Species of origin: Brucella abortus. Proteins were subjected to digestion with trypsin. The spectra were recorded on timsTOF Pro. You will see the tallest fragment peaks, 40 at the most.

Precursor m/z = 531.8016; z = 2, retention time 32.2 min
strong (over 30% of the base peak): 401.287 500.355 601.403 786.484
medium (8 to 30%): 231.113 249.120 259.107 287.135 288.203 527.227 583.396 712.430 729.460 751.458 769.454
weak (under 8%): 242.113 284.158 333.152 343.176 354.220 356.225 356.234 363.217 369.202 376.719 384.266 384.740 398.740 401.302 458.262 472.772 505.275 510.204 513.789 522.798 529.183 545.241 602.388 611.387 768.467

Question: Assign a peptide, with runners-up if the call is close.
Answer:
  EFGQTVLIR - 99%

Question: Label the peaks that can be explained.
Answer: 288.203 = y2 +IR; 401.287 = y3 +L; 500.355 = y4 +V; 601.403 = y5 +T; 729.460 = y6 +Q; 786.484 = y7 +G; 583.396 = y5-H2O; 712.430 = y6-NH3; 356.225 = y6-H2O²⁺; 768.467 = y7-H2O; 769.454 = y7-NH3; 384.740 = y7-H2O²⁺; 259.107 = b2-H2O; 545.241 = b5-H2O; 249.120 = a2; 522.798 = p-H2O²⁺; 287.135 = internal-GQT

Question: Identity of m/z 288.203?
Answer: What appears at m/z 288.203 is y2, namely the last 2 residues (IR), charge 1+.

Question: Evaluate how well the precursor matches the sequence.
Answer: +1.6 ppm, based on a calculated m/z of 531.8007.

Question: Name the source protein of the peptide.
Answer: Peptidase, M23/M37 family (BruAb1_0900, Q57DL9), residues 357 to 365.

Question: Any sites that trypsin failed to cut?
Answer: None present.